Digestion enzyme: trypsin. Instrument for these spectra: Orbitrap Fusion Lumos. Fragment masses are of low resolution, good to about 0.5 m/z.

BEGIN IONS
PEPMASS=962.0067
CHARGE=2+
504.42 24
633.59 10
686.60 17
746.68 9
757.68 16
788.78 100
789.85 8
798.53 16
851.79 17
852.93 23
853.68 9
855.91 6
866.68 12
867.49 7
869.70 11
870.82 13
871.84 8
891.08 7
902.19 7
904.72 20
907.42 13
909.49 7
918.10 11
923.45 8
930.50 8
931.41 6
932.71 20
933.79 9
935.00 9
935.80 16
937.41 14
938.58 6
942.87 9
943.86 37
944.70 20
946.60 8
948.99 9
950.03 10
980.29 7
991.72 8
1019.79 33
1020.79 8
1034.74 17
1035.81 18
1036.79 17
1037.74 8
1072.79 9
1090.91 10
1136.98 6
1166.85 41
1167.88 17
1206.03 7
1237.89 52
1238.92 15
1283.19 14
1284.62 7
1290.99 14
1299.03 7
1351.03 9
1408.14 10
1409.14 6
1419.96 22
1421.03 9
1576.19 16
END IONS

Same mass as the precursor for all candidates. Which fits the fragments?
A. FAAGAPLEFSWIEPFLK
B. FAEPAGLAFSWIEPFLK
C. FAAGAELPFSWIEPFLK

Candidate B.

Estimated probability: 99%
Explained peaks:
y14++: 788.78
y10: 1237.89
y9: 1166.85
y8: 1019.79
y4: 504.42
b13: 1419.96
y7: 932.71
b9: 904.72
y9 13C: 1167.88
b7: 686.60
b8: 757.68
y14: 1576.19
y10 13C: 1238.92
b12: 1290.99
y5: 633.59
y12: 1408.14
y6: 746.68
y11: 1351.03
b13 13C: 1421.03
y7 13C: 933.79
y8 13C: 1020.79
b10: 991.72
y12 13C: 1409.14